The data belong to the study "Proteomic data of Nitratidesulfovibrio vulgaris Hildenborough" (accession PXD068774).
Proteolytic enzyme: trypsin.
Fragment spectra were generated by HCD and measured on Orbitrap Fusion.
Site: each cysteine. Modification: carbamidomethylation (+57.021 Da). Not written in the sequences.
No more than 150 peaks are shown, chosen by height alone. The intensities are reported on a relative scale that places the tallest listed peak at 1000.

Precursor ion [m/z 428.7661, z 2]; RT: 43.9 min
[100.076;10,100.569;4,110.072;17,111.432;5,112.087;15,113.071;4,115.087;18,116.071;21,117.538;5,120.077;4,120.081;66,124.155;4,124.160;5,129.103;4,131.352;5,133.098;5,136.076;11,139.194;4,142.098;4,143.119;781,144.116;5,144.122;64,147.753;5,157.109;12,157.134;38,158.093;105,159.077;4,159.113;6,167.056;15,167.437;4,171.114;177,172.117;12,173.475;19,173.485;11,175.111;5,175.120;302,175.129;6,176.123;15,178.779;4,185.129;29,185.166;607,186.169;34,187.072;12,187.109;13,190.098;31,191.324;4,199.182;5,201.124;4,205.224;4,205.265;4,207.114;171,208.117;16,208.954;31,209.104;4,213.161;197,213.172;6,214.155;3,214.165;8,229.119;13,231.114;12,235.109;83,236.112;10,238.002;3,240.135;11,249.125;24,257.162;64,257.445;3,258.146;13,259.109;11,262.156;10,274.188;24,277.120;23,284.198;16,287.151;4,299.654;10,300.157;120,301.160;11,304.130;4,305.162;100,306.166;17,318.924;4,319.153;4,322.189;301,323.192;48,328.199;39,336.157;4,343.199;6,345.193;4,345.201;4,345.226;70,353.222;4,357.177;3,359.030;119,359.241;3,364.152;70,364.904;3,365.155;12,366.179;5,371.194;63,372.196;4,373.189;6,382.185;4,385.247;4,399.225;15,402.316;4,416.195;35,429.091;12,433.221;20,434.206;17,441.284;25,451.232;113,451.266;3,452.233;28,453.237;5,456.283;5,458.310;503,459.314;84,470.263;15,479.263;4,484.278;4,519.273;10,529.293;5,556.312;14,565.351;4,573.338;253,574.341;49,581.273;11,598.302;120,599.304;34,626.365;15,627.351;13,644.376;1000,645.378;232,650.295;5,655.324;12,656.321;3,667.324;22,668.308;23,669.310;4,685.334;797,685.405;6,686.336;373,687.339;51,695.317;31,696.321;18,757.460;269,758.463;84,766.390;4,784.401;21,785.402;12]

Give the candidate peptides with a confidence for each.
VLADLAVR, 99%

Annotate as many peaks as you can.
| m/z | ion |
|---|---|
| 112.087 | R-NH3 immonium |
| 157.109 | y1-H2O |
| 157.134 | int(LA-CO) |
| 158.093 | y1-NH3 |
| 159.077 | int(AD-CO) |
| 175.120 | y1 |
| 176.123 | y1 M+1 |
| 185.129 | int(LA) |
| 185.166 | a2 |
| 186.169 | a2 M+1 |
| 187.072 | int(AD) |
| 201.124 | int(DL-CO) |
| 213.161 | b2 |
| 214.165 | b2 M+1 |
| 229.119 | int(DL) |
| 257.162 | y2-NH3 |
| 274.188 | y2 |
| 284.198 | b3 |
| 300.157 | int(LAD) |
| 301.160 | int(LAD) M+1 |
| 328.199 | y3-NH3 |
| 345.226 | y3 |
| 371.194 | int(ADLA) |
| 372.196 | int(ADLA) M+1 |
| 399.225 | b4 |
| 441.284 | y4-NH3 |
| 458.310 | y4 |
| 459.314 | y4 M+1 |
| 556.312 | y5-NH3 |
| 573.338 | y5 |
| 574.341 | y5 M+1 |
| 626.365 | y6-H2O |
| 627.351 | y6-NH3 |
| 644.376 | y6 |
| 645.378 | y6 M+1 |
| 757.460 | y7 |
| 758.463 | y7 M+1 |
Probably co-isolated: AVSFEFR (2+, m/z 428.22): b2 171.114, b3 258.146, y2 322.189, y3 451.232, y4 598.302, y5 685.334, y6 784.401